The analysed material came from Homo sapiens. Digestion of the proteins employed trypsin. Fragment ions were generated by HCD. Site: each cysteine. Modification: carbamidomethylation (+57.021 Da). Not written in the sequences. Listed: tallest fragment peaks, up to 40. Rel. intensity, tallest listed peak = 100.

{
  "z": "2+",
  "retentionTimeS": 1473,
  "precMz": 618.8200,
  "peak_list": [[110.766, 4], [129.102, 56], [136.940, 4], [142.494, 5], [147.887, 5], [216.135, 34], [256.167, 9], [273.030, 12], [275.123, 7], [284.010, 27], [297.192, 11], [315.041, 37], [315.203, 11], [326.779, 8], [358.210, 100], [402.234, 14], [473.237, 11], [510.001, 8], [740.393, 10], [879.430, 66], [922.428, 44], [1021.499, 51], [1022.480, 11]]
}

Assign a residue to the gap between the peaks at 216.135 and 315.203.
Delta = 99.068; match: valine (V) (residue mass 99.068).

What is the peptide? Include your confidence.
SKVSSQFDPNK (0.90)

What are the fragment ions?
y3 (358.210) | y4 (473.237) | y8 (922.428) | y9 (1021.499) | b2 (216.135) | b3 (315.203) | b4 (402.234) | b8 (879.430) | y1-H2O (129.102) | b3-H2O (297.192)